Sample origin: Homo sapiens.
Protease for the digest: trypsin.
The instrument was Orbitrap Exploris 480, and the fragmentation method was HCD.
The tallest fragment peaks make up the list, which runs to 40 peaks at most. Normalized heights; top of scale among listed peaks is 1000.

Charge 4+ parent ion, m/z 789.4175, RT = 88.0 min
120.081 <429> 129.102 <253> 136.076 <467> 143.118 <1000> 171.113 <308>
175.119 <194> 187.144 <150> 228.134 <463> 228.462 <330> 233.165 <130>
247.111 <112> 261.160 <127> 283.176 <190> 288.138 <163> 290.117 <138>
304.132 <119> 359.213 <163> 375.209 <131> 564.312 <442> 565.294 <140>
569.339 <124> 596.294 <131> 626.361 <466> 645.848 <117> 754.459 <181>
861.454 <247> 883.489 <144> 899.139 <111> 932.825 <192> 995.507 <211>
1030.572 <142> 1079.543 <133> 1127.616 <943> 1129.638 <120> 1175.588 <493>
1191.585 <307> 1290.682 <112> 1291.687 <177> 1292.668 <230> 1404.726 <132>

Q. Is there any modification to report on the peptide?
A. Nope.

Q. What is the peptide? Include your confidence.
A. {"GLGMTLSYLFREPATINYPFEKGPLSPR": 0.99}

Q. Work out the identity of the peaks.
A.
m/z 143.118: a2
m/z 1127.616: y10
m/z 136.076: imm Y
m/z 626.361: y6
m/z 228.134: b3
m/z 564.312: y10^2+
m/z 120.081: imm F
m/z 171.113: b2
m/z 861.454: y22^3+
m/z 995.507: y26^3+
m/z 175.119: y1
m/z 932.825: b25^3+
m/z 283.176: int. KGP
m/z 754.459: y7
m/z 1291.687: y22^2+
m/z 883.489: y8
m/z 1030.572: y9
m/z 290.117: int. GMT
m/z 1404.726: y12
m/z 233.165: int. LF-CO
m/z 261.160: int. LF
m/z 569.339: y5
m/z 645.848: y11^2+
m/z 1290.682: y11
m/z 899.139: y23^3+

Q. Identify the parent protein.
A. NADH dehydrogenase [ubiquinone] iron-sulfur protein 8, mitochondrial (NDUFS8, O00217), residues 67 to 94.

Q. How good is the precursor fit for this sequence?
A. Calculation gives m/z 789.4153, hence an error of +2.8 ppm.